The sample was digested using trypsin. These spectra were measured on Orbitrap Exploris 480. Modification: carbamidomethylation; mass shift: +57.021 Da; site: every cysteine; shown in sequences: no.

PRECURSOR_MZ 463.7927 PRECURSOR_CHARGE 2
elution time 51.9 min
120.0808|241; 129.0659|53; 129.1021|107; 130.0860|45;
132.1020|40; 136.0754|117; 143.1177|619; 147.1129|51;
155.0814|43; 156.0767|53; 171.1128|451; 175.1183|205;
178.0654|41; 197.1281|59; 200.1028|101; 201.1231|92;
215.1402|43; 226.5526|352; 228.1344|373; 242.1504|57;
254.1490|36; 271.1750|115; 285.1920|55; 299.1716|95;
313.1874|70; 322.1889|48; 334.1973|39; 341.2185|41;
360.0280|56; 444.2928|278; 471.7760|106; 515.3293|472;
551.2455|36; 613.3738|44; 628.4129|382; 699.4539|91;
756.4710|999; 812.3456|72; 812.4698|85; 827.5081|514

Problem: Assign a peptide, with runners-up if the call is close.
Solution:
- VAGALAGVIR - 0.99

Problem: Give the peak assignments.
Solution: 129.0659: int. AG | 143.1177: a2 | 171.1128: b2 | 175.1183: y1 | 200.1028: int. AGA | 228.1344: b3 | 242.1504: int. GAL | 271.1750: y2-NH3 | 299.1716: b4 | 313.1874: int. AGAL | 341.2185: int. LAGV | 444.2928: y4 | 515.3293: y5 | 628.4129: y6 | 699.4539: y7 | 756.4710: y8 | 827.5081: y9